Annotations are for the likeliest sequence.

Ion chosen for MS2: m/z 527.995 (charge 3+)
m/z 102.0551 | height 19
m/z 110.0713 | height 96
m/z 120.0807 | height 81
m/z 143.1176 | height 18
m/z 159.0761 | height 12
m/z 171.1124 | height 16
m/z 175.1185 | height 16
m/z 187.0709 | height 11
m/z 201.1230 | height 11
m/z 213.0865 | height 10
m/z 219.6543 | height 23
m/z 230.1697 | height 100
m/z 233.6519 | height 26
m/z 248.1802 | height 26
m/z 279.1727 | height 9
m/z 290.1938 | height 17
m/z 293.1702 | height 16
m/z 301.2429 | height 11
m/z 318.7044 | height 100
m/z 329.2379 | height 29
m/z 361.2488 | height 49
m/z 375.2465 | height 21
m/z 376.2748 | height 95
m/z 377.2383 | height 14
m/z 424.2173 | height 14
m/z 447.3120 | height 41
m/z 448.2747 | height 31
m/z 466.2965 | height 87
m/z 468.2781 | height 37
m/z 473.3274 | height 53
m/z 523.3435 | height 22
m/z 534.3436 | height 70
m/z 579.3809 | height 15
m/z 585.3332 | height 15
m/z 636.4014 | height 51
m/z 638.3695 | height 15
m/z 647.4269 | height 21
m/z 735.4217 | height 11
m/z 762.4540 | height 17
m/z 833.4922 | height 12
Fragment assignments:
y(1) 376.2748
y(2) 447.3120
y(3) 534.3436
y(4) 647.4269
y(5) 762.4540
y(6) 833.4922
b(1) 329.2379
b(2) 466.2965
b(2)²⁺ 233.6519
b(3) 579.3809
b(3)²⁺ 290.1938
b(4) 636.4014
b(4)²⁺ 318.7044
b(5)²⁺ 375.2465
b(7)²⁺ 468.2781
a(1) 301.2429
int. LG-CO 143.1176
int. SA 159.0761
int. LG 171.1124
int. AD 187.0709
int. LS 201.1230
immonium H 110.0713
intact tag 230.1697
Match: [TMT6plex]-VHLGIADLSAK[TMT6plex]
Probability: 0.99
Other possibilities: -
Mods: a TMT 6/10/11-plex tag on the N-terminus and a TMT 6/10/11-plex tag on K11
Matched intensity: 68%
Bond coverage: 10 of 10
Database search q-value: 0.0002
Precursor neutral mass: 1580.963 Da
Residues whose order the peaks leave open: none

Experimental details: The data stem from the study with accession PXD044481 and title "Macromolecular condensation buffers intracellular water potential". In terms of species, the sample is from Mus musculus. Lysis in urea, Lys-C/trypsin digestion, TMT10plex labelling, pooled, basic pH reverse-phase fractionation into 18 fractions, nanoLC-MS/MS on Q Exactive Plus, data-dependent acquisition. Experimental condition: material: primary lung fibroblasts; tmt channels: control, hypoosmotic, hyperosmotic, low temperature, high temperature (duplicates) mixed in one run. The protease used was trypsin. The experiment used HCD for fragmentation.